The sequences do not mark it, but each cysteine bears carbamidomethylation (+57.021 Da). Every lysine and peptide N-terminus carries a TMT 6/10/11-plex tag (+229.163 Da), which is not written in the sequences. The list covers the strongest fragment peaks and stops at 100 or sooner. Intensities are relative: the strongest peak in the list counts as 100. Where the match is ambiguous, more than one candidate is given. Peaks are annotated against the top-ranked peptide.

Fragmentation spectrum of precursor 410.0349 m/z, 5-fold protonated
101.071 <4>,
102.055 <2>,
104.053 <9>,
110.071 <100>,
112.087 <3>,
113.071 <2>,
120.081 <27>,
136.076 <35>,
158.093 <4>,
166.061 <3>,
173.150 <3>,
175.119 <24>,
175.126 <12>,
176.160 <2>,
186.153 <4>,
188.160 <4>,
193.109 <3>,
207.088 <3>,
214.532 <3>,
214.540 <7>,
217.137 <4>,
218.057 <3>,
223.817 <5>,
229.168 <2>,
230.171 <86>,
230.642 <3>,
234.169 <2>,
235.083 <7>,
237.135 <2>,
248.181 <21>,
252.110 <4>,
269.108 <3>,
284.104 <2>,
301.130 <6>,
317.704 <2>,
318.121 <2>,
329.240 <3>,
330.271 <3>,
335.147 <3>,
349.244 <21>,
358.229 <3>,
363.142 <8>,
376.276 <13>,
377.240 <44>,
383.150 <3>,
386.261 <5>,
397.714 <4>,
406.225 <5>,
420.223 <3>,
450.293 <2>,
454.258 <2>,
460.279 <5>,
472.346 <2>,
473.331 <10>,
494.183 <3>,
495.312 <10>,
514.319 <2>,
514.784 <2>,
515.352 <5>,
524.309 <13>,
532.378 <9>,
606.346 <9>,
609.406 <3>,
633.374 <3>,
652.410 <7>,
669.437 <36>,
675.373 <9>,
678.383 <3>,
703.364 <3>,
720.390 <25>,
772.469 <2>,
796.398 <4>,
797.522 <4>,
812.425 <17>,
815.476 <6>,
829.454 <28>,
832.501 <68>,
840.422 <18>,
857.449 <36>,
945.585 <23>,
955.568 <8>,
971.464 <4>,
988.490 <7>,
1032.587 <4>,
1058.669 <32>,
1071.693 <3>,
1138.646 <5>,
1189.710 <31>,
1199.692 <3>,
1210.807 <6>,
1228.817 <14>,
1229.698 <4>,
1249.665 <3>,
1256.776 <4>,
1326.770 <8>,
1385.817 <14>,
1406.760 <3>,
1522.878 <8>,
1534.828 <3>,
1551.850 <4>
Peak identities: Imm-Q (101.071); Imm-M (104.053); Imm-H (110.071); Imm-R-NH3 (112.087); Imm-F (120.081); Imm-Y (136.076); y1-NH3 (158.093); y1 (175.119); y3^3+ (223.817); tag ion (230.171); int(NH) (252.110); int(HM) (269.108); int(YH) (301.130); a1 (349.244); b1 (377.240); int(NHM) (383.150); b5-H2O^2+ (420.223); a2 (450.293); b2-H2O (460.279); y2-NH3 (515.352); y2 (532.378); b3 (606.346); y3-NH3 (652.410); y3 (669.437); b4-NH3 (703.364); b4 (720.390); y4-NH3 (815.476); a5 (829.454); y4 (832.501); b5-NH3 (840.422); b5 (857.449); y5 (945.585); b6-NH3 (971.464); b6 (988.490); y6 (1058.669); y7 (1189.710); y8 (1326.770); y10-NH3 (1551.850)
Top hit: FTQNHMLIYHKR
Confidence: 99%
Not ruled out: n/a
Modified residues: only the fixed ones
Molecular formula: C88[13C]8H150N24[15N]2O21S
Explained intensity: 70%
Backbone bonds with an ion: 10 of 11
Organism: Homo sapiens
Measured neutral mass: 2045.138 Da

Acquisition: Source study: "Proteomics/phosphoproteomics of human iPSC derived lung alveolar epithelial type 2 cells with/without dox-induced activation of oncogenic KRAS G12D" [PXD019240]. organism=Homo sapiens. Recorded for this sample: strain: iPSC line with NKX2-1 GFP and SFTPC tdTomato reporters; material: iPSC-derived alveolar epithelial type 2 cells; genotype: doxycycline-inducible KRAS G12D in AAVS1; extract: whole proteome; tmt mix: doxycycline vs vehicle. Proteolysis: trypsin. The peptides were measured on Q Exactive HF-X. Processing: isotope clusters collapsed and converted to charge 1; other peaks left as measured.